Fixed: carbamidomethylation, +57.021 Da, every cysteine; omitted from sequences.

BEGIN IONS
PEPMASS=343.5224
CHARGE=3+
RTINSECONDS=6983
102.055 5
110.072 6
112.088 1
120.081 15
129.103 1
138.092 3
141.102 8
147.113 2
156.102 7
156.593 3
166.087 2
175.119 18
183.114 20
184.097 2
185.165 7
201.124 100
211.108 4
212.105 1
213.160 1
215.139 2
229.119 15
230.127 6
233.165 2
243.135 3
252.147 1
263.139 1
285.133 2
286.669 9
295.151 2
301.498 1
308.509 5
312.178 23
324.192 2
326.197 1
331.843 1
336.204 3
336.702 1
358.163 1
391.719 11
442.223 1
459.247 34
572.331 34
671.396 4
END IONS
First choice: DLEVLFHR
Probability: 99%
Runners-up: none
Matched intensity: 83%
Bond coverage: 6 of 7
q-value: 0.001
Precursor neutral mass: 1027.545 Da
Fragment matches: 201.124 (a2+) | 459.247 (y3+) | 572.331 (y4+) | 312.178 (y2+) | 175.119 (y1+) | 120.081 (F immonium) | 229.119 (b2+) | 391.719 (y6-H2O++) | 286.669 (y4++) | 185.165 (internal VL-CO) | 110.072 (H immonium) | 230.127 (y3++) | 102.055 (E immonium) | 211.108 (b2-H2O+) | 671.396 (y5+) | 336.204 (y5++) | 243.135 (internal LE) | 156.593 (y2++) | 215.139 (internal LE-CO) | 295.151 (y2-NH3+) | 285.133 (internal FH) | 213.160 (internal VL) | 442.223 (y3-NH3+) | 358.163 (b3+) | 112.088 (R-NH3 immonium)

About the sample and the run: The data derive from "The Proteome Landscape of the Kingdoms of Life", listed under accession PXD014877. Experimental condition: organism: Gallus gallus; fraction: high-pH fraction 7. The protease used was trypsin. Acquired on Q Exactive with HCD.